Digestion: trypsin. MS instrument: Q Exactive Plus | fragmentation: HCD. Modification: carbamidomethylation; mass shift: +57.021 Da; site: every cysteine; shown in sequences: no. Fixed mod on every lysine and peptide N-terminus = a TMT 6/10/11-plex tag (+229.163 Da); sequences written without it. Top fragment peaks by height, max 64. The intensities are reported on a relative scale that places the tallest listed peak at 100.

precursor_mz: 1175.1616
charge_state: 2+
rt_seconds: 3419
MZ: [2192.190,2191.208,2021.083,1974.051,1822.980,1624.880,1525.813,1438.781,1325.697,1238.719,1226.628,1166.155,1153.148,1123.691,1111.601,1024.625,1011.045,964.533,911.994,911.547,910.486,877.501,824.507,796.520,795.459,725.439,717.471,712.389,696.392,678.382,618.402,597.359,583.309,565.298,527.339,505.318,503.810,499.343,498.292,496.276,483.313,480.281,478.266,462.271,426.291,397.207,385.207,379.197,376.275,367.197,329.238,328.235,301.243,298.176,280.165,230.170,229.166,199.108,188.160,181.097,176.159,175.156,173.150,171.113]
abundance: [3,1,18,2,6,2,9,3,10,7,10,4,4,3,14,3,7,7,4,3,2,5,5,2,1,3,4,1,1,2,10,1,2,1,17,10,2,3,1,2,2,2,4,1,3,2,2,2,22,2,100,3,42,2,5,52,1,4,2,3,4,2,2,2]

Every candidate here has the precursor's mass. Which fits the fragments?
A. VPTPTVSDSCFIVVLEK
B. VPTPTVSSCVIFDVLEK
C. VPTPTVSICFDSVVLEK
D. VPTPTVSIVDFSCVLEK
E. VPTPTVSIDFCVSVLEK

Select D (VPTPTVSIVDFSCVLEK). Matched fragment ions of the b and y series: 18 for A, 18 for B, 20 for C, 26 for D and 20 for E.

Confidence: confident
Explained peaks: [(376.28, "y(1) +K"), (505.32, "y(2) +E"), (618.40, "y(3) +L"), (717.47, "y(4) +V"), (877.50, "y(5) +C"), (964.53, "y(6) +S"), (1111.60, "y(7) +F"), (1226.63, "y(8) +D"), (1325.70, "y(9) +V"), (1438.78, "y(10) +I"), (1525.81, "y(11) +S"), (1624.88, "y(12) +V"), (1822.98, "y(14) +PT"), (911.99, "y(14)(2+)"), (2021.08, "y(16) +PT"), (1011.05, "y(16)(2+)"), (329.24, "b(1) +V"), (426.29, "b(2) +P"), (527.34, "b(3) +T"), (725.44, "b(5) +PT"), (824.51, "b(6) +V"), (911.55, "b(7) +S"), (1024.63, "b(8) +I"), (1123.69, "b(9) +V"), (1238.72, "b(10) +D"), (1974.05, "b(16)"), (301.24, "a(1)"), (499.34, "a(3)"), (1166.16, "precursor-H2O(2+)"), (171.11, "internal-PT-CO"), (181.10, "internal-PT-H2O"), (199.11, "internal-PT"), (280.17, "internal-PTV-H2O"), (298.18, "internal-PTV"), (385.21, "internal-PTVS"), (397.21, "internal-PTPT"), (496.28, "internal-PTPTV"), (498.29, "internal-PTVSI"), (583.31, "internal-PTPTVS"), (597.36, "internal-PTVSIV"), (230.17, "intact tag")]